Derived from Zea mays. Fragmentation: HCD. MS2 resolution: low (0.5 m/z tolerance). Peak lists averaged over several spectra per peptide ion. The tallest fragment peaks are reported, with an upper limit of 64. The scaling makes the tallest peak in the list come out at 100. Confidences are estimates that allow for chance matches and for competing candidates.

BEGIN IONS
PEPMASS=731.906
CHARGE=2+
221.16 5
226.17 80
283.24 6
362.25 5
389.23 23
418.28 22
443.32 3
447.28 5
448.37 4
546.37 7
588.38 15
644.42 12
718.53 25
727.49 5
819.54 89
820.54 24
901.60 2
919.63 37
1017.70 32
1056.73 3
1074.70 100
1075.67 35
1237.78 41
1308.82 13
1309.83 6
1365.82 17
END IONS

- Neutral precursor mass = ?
  Taking the proton mass 1.00728 off the m/z and then multiplying by 2 gives 1461.797 Da.

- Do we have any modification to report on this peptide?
  No modification to report.

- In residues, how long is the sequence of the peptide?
  Residue count: 14.

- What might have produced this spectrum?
  PGAYGVVTLPFSVR
Confidence: 99%

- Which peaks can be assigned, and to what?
  y10+ 1074.70
y7+ 819.54
b3+ 226.17
y11+ 1237.78
y10+ isotope 1075.67
y9+ 1017.70
y6+ 718.53
y7+ isotope 820.54
b4+ 389.23
a5+ 418.28
y13+ 1365.82
y5-NH3+ 588.38
y12+ 1308.82
b7+ 644.42
y12+ isotope 1309.83
b8-H2O+ 727.49
y10-H2O+ 1056.73
y8-NH3+ 901.60

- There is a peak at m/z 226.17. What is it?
  The annotation at m/z 226.17 is b3+, which stands for the first 3 residues (PGA), charge 1+.

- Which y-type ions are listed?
  y6, y7, y9, y10, y11, y12 and y13.

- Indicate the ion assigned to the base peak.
  m/z 1074.70 corresponds to y10+, i.e. the last 10 residues (GVVTLPFSVR), charge 1+.